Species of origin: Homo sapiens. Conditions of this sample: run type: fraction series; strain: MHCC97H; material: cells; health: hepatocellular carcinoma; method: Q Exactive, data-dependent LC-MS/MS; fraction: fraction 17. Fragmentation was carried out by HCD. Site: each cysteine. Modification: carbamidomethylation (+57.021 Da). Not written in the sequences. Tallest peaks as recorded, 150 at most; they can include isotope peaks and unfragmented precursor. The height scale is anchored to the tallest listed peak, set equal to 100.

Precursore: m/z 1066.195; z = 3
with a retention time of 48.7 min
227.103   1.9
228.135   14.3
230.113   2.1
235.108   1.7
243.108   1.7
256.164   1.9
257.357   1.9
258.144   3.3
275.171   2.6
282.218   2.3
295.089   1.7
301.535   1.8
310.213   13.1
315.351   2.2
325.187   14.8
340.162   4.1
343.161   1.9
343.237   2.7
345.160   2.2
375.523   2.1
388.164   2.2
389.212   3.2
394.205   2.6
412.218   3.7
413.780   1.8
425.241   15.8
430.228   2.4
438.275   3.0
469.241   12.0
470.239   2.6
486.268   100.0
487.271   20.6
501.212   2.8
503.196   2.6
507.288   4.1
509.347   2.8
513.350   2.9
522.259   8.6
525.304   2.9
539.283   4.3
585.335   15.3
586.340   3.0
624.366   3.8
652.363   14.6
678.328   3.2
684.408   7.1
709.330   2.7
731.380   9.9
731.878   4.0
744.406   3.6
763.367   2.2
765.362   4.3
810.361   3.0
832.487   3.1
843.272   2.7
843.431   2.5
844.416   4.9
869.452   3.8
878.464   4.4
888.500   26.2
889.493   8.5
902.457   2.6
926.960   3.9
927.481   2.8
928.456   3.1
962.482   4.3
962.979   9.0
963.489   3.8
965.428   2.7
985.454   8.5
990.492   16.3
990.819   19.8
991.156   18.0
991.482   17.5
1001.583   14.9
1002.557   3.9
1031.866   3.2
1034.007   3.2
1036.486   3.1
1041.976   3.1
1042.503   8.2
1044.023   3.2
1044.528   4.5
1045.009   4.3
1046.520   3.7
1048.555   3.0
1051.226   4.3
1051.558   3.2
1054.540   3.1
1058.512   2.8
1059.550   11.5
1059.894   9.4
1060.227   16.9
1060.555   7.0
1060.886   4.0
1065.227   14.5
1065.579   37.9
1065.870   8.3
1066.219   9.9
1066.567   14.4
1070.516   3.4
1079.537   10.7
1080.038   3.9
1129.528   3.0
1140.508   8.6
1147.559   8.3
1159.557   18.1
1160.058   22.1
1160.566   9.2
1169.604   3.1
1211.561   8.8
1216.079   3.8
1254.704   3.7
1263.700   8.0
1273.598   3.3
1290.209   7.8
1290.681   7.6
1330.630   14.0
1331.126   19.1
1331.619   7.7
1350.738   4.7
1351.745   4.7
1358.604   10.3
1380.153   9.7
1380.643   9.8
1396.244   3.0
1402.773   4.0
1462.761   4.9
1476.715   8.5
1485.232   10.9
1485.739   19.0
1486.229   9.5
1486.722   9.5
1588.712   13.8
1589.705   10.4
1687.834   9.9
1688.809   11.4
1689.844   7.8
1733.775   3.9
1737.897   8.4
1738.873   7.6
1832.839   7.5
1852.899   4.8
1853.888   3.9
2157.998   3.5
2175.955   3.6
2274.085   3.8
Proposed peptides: {"NLPLVDNICAYAN(+0.98)SYHSYVIGFVVPNQK": "99%"}
Elemental formula: C146H218N36O43S
Matched intensity: 57%
Backbone bonds with an ion: 22 of 27
Organism: Homo sapiens
Observed mass: 3195.563 Da
Fragment annotation:
275.171	y2
389.212	y3
486.268	y4
585.335	y5
684.408	y6
888.500	y8
1001.583	y9
1263.700	y11
1350.738	y12
744.406	y13^2
1737.897	y15
869.452	y15^2
1852.899	y16
926.960	y16^2
962.482	y17^2
1044.023	y18^2
1079.537	y19^2
1159.557	y20^2
1216.079	y21^2
1330.630	y23^2
1380.153	y24^2
1485.232	y26^2
990.492	y26^3
228.135	b2
325.187	b3
438.275	b4
652.363	b6
258.144	y2-NH3
469.241	y4-NH3
1070.516	y19-H2O^2
1476.715	y26-NH3^2
235.108	int AY
243.108	int NQ
310.213	int PLV
340.162	int PNQ
343.161	int DNI
345.160	int ICA
388.164	int NIC
425.241	int PLVD
503.196	int DNIC
539.283	int PLVDN
470.239	y4-NH3 isotope
487.271	y4 isotope
586.340	y5 isotope
962.979	y17^2 isotope
963.489	y17^2 2nd isotope
990.819	y26^3 isotope
991.156	y26^3 2nd isotope
991.482	y26^3 3rd isotope
1044.528	y18^2 isotope
1080.038	y19^2 isotope
1160.058	y20^2 isotope
1160.566	y20^2 2nd isotope
1331.126	y23^2 isotope
1331.619	y23^2 2nd isotope
1351.745	y12 isotope
1380.643	y24^2 isotope
1485.739	y26^2 isotope
1486.229	y26^2 2nd isotope
1486.722	y26^2 3rd isotope
1853.888	y16 isotope